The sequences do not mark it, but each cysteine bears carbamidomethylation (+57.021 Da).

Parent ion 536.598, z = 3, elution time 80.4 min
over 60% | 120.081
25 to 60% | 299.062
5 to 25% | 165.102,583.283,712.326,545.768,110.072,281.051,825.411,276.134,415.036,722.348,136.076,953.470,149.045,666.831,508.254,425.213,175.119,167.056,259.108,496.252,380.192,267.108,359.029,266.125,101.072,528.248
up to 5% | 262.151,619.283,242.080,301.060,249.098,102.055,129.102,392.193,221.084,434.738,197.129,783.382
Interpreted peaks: imm F = 120.081; y(5) = 583.283; y(6) = 712.326; y(9)^2 = 545.768; imm H = 110.072; y(7) = 825.411; b(2) = 276.134; y(12)-17^2 = 722.348; imm Y = 136.076; y(8) = 953.470; y(11)^2 = 666.831; internal QIEH = 508.254; y(3) = 425.213; y(1) = 175.119; b(2)-17 = 259.108; y(4) = 496.252; internal IEH = 380.192; internal EH = 267.108; internal HQ = 266.125; imm Q = 101.072; y(2) = 262.151; internal EH-18 = 249.098; imm E = 102.055; b(6)^2 = 392.193; b(6) = 783.382
Candidates, best first: {"FQIEHQIESAYSR": "secure"}
Modified residues: none; Molecular formula: C71H106N20O23; Theoretical neutral mass: 1606.7740 Da; Bonds covered: 10 of 12; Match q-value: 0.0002; Order not fixed by the main ion series: F1-Q2, I3-E4

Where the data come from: The peptides result from digestion with trypsin. Peptides were fragmented with HCD and the spectra were recorded on Q Exactive HF.